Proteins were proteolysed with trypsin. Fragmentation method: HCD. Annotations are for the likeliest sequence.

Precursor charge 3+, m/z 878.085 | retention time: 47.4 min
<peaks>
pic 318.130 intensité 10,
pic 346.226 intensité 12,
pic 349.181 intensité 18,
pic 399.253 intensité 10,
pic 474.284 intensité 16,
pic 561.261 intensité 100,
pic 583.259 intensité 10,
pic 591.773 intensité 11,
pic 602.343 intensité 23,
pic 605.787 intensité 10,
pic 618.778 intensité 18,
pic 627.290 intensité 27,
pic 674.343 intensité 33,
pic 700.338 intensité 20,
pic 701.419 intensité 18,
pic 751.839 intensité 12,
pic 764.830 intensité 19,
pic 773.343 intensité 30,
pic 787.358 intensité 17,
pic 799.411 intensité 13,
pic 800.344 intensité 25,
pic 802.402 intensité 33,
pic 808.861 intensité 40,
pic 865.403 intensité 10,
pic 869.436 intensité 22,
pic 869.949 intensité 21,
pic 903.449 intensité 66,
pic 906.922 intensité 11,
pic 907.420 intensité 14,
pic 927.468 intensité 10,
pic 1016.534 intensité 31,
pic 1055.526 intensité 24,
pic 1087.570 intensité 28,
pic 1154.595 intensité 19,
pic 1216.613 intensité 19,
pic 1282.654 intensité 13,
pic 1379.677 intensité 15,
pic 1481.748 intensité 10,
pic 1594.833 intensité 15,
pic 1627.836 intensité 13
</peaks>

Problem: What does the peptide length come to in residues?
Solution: It contains 23 residues.

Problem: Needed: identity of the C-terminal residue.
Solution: Arginine (R)

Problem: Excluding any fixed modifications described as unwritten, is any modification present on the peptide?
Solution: Yes. Mods: carbamylation on the N-terminus.

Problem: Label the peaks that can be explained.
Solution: 349.181 is y3+ +SSR, 561.261 is y5+ +PD, 674.343 is y6+ +I, 802.402 is y7+ +Q, 903.449 is y8+ +T, 1016.534 is y9+ +L, 1087.570 is y10+ +A, 1216.613 is y11+ +E, 1379.677 is y12+ +Y, 318.130 is b2+ +[Carbamyl]-HH, 591.773 is b10++, 627.290 is b11++ +A, 773.343 is b13++ +YE, 808.861 is b14++ +A, 865.403 is b15++ +L, 583.259 is b10-NH3++, 618.778 is b11-NH3++, 764.830 is b13-NH3++, 800.344 is b14-NH3++, 906.922 is b16-H2O++, 907.420 is b16-NH3++

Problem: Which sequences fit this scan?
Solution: [Carbamyl]-HHLDLGHNSQAYEALTQIPDSSR
Assignment confidence: almost certain

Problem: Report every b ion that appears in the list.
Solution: b2, b10, b11, b13, b14 and b15.

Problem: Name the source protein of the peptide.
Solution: Nuclear pore complex protein Nup160 (NUP160, Q12769), residues 1007 to 1029.